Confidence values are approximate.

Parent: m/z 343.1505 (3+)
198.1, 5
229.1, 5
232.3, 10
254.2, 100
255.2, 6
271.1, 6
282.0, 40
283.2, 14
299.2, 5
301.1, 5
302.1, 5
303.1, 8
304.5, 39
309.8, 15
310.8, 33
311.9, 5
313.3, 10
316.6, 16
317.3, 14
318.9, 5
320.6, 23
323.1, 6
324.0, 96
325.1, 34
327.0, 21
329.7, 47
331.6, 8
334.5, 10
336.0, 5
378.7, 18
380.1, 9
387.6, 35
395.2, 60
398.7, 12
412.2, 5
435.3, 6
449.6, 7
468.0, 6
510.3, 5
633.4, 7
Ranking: {"RPS(ph)PDYGR": 0.95}
Chemical formula: C40H63N14O16P; Calculated mass: 1026.4284 Da; Mass error: +1.2 ppm; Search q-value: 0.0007
Fragment matches:
232.3,y2
395.2,y3
510.3,y4
304.5,y5^2
387.6,y6^2
254.2,b2
633.4,b5
317.3,b5^2
398.7,b6^2
310.8,p-H3PO4^3

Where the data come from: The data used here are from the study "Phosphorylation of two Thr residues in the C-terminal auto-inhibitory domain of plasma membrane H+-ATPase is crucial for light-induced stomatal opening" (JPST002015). Source organism: Arabidopsis thaliana. Digest: trypsin. Instrument: LTQ Orbitrap. Fragments were measured at unit resolution, so match them within 0.5 m/z.